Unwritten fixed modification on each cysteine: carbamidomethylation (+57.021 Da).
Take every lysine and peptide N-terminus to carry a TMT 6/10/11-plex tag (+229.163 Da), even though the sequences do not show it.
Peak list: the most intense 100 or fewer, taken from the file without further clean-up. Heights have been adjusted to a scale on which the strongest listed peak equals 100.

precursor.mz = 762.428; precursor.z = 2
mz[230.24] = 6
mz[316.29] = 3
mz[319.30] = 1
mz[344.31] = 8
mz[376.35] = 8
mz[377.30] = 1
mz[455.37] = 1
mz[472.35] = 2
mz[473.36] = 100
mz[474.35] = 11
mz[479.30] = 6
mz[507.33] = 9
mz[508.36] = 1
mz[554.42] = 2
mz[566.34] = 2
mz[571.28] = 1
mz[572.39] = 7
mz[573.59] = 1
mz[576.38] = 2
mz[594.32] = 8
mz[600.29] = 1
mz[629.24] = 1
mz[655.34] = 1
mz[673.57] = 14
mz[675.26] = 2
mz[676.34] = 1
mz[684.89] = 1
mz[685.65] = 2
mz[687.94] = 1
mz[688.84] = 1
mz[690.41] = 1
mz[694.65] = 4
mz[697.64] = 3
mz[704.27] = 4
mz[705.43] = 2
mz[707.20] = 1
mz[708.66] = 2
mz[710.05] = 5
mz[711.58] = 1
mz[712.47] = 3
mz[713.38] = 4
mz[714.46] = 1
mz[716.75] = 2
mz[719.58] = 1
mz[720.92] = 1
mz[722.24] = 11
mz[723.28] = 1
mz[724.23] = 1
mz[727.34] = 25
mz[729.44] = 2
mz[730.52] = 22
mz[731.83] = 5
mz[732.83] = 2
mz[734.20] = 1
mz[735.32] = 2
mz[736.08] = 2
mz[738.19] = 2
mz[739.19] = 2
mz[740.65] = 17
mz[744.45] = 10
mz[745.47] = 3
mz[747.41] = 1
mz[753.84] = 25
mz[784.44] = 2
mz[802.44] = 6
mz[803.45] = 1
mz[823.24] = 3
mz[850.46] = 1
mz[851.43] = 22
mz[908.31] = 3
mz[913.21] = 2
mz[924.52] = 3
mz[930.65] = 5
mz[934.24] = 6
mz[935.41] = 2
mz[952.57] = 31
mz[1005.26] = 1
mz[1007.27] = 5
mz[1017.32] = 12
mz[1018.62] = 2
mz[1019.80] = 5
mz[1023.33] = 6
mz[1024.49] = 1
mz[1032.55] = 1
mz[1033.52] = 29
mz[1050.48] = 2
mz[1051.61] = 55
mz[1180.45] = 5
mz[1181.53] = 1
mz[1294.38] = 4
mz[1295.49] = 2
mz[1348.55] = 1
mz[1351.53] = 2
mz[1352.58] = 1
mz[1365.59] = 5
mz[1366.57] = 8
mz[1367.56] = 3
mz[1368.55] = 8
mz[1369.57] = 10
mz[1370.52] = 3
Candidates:
* NYSQETVPK (near certain, 99%)
Chemical formula: C62[13C]8H112N14[15N]2O21; Bond coverage: 8 of 8; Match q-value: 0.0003; Protein match: Sickle tail protein homolog (KIAA1217, Q5T5P2); Protein positions: 1257-1265; Order not fixed by the main ion series: none
Ion assignments:
473.36,y2
1051.61,b7
952.57,b6
1033.52,b7-H2O
851.43,b5
673.57,y4
722.24,b4
474.35,y2 isotope
507.33,b2
376.35,y1
594.32,b3
344.31,b1
572.39,y3
479.30,a2
802.44,y5
930.65,y6
924.52,a6
316.29,a1
784.44,y5-H2O
723.28,b4 isotope
803.45,y5 isotope
377.30,y1 isotope
508.36,b2 isotope
573.59,y3 isotope

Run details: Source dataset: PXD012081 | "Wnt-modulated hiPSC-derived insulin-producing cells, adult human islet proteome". Sample species: Homo sapiens. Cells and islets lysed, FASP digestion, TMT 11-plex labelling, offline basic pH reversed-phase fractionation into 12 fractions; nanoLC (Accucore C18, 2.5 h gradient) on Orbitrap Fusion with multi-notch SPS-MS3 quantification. Experimental condition: run type: fraction series; material: hiPSC-derived pancreatic endocrine cells and adult pancreatic islets (mixed in TMT pool); extract: basic pH reversed-phase peptide fraction. The protein sample was treated with trypsin for digestion. The spectra come from Orbitrap Fusion, and fragmentation was by CID. Fragments were measured at unit resolution, so match them within 0.5 m/z.